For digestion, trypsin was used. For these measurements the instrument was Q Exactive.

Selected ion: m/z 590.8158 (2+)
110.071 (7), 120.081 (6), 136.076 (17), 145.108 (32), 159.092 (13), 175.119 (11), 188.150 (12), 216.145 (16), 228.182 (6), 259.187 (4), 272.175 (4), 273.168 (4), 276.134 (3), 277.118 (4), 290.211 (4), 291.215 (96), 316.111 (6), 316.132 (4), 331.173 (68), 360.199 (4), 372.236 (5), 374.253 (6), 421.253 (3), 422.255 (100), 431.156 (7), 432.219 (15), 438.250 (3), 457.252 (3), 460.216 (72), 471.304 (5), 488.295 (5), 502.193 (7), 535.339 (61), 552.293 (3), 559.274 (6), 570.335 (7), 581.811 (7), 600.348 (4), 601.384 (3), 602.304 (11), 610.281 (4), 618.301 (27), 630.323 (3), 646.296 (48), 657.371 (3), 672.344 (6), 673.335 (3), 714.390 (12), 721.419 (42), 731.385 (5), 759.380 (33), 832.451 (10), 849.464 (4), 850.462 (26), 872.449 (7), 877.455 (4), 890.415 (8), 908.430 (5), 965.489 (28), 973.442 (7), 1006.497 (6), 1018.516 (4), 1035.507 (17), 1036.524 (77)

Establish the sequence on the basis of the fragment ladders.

Neutral mass 1179.617 Da (precursor m/z 590.8158, 2+).

From the C-terminus, the y series, with water plus one proton (19.018) as its origin:
y1 291.215: +272.197 = K(+144.10)
y2 422.255: +131.040 = M
y3 535.339: +113.084 = L/I
y4 721.419: +186.080 = W
y5 850.462: +129.043 = E
y6 965.489: +115.027 = D
Delta mass, final y ion to intact peptide (MH+): 215.14 = A with the terminal +144.10

Reading from the N-terminal end, the b series starts at a proton (1.007):
b1 216.145: +215.138 = A with the terminal +144.10
b2 331.173: +115.028 = D
b3 460.216: +129.043 = E
b4 646.296: +186.080 = W
b5 759.380: +113.084 = L/I
b6 890.415: +131.035 = M
Taking water and the last b ion from MH+ leaves 272.20 = K(+144.10)

(itraq4)-ADEWLMK(itraq4) matches; calculated mass 1179.620 Da. The masses do not tell L from I, so that choice is not read from the ladders.

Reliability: near certain, 99%
Peak labels:
m/z 291.215: y1
m/z 422.255: y2
m/z 535.339: y3
m/z 721.419: y4
m/z 850.462: y5
m/z 965.489: y6
m/z 216.145: b1
m/z 331.173: b2
m/z 460.216: b3
m/z 646.296: b4
m/z 759.380: b5
m/z 890.415: b6
m/z 832.451: y5-18
m/z 188.150: a1
m/z 432.219: a3
m/z 618.301: a4
m/z 731.385: a5
m/z 581.811: precursor-18^2+
m/z 316.132: internal-EW
m/z 431.156: internal-DEW
m/z 159.092: immonium W
m/z 145.108: intact tag